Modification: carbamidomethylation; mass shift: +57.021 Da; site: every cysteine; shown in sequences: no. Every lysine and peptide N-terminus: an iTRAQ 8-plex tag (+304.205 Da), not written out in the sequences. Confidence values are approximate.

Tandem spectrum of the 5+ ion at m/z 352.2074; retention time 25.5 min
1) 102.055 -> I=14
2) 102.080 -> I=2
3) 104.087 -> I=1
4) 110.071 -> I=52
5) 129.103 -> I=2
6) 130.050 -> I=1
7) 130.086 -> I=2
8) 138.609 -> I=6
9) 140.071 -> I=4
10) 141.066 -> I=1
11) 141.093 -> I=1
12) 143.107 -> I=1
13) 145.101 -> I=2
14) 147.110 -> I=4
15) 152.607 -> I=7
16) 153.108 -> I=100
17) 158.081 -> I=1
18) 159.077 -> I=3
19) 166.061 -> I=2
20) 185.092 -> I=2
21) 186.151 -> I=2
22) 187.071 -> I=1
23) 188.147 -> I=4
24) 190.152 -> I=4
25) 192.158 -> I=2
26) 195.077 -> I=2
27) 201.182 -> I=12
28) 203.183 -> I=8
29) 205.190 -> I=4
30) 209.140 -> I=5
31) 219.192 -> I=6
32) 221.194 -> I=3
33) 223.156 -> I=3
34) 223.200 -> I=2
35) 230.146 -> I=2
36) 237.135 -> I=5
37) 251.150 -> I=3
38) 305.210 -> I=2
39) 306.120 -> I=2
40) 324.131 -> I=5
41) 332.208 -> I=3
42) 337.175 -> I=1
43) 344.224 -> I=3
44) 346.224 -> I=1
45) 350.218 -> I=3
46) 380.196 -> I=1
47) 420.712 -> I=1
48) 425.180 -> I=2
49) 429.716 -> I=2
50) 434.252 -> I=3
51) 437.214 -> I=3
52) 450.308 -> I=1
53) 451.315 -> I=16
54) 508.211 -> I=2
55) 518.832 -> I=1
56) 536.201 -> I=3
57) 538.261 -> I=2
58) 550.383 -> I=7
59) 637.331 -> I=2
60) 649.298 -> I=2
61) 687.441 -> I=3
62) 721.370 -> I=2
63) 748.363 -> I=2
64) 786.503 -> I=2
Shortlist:
#1 ETGEHLVHVK (0.99)
Monoisotopic mass: 1756.0093 Da
Intensity explained: 33%
Bond coverage: 7 of 9
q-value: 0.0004
Precursor neutral mass: 1756.001 Da
Peak annotations:
Imm-E 102.06
Imm-H 110.07
intact tag 305.21
y(3)^2 344.22
y(6)^3 346.22
HLV internal 350.22
b(5)-H2O^2 420.71
b(5)^2 429.72
b(1) 434.25
GEHL internal 437.21
y(5)^2 450.31
y(1) 451.32
y(6)^2 518.83
y(2) 550.38
y(3) 687.44
b(4) 721.37
y(4) 786.50

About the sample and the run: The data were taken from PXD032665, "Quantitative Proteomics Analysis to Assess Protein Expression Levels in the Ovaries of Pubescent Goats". The material is from Capra hircus. The sample: strain: Anhui white goat; material: ovary; itraq mix: prepubertal and pubertal ovaries. The protease used was trypsin. Measurements were performed with Q Exactive HF as the instrument.